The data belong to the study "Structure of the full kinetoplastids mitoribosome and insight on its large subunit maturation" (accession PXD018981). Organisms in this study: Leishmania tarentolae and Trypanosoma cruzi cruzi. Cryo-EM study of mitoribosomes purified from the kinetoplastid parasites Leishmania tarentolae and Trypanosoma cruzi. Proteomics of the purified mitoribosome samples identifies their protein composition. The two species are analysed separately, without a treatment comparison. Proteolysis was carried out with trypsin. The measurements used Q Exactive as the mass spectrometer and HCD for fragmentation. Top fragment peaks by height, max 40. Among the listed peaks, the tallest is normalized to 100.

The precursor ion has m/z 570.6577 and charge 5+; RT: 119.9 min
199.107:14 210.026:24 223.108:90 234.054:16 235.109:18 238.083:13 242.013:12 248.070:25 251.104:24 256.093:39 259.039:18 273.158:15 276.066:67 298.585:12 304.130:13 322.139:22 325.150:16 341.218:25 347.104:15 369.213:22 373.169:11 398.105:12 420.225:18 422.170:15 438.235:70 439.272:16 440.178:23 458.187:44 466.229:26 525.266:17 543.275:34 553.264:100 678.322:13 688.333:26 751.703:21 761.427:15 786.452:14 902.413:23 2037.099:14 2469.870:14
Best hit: DC(+57.02)ASYALQHADELGFWHVSGNC(+57.02)RR - 0.60
Precursor neutral mass: 2848.252 Da
Interpreted peaks: y11++ (688.333), y15++ (902.413), y19+++ (751.703), b2 (276.066), b3 (347.104), a2 (248.070)